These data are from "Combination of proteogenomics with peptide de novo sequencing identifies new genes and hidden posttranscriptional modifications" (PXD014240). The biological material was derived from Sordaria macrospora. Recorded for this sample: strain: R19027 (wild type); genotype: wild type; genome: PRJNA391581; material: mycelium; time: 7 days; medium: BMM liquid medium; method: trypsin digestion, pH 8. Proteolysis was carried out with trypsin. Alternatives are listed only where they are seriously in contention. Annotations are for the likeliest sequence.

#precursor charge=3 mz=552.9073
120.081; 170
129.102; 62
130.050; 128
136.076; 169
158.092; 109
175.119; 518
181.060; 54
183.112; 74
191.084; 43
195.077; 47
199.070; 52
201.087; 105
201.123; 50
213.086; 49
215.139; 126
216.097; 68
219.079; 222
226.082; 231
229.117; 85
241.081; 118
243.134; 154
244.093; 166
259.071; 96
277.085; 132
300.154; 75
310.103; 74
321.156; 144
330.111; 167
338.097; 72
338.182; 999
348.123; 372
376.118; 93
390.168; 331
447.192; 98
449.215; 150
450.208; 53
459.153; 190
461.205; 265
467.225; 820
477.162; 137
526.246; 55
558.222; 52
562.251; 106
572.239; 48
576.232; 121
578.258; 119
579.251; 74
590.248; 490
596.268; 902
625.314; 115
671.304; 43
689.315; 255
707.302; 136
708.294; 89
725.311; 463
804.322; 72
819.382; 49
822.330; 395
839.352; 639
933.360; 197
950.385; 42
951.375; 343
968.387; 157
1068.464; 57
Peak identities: 175.119 y_1 | 338.182 y_2 | 467.225 y_3 | 596.268 y_4 | 725.311 y_5 | 839.352 y_6 | 968.387 y_7 | 243.134 b_2 | 390.168 b_3 | 461.205 b_4 | 590.248 b_5 | 689.315 b_6 | 158.092 y_1-NH3 | 321.156 y_2-NH3 | 449.215 y_3-H2O | 578.258 y_4-H2O | 707.302 y_5-H2O | 822.330 y_6-NH3 | 950.385 y_7-H2O | 951.375 y_7-NH3 | 526.246 b_5-CH4SO | 572.239 b_5-H2O | 625.314 b_6-CH4SO | 671.304 b_6-H2O | 215.139 a_2 | 562.251 a_5 | 191.084 internal-M[Oxidation]A-CO | 201.087 internal-AE | 201.123 internal-EV-CO | 216.097 internal-EN-CO | 219.079 internal-M[Oxidation]A | 226.082 internal-EN-H2O | 229.117 internal-EV | 244.093 internal-EN | 277.085 internal-EM[Oxidation] | 300.154 internal-AEV | 330.111 internal-EM[Oxidation]A-H2O | 348.123 internal-EM[Oxidation]A | 447.192 internal-M[Oxidation]AEV | 477.162 internal-EM[Oxidation]AE | 136.076 imm Y
Plausible peptides: {"IEM[Oxidation]AEVENEEEYR": "99%"}
Molecular formula: C68H105N17O29S; Source protein: G domain-containing protein (SMACR_06945, A0A8S8ZGE2); Residues: 343-355; Taxon: Sordaria macrospora; Precursor neutral mass: 1655.700 Da; Residues the ladder does not order: I1-E2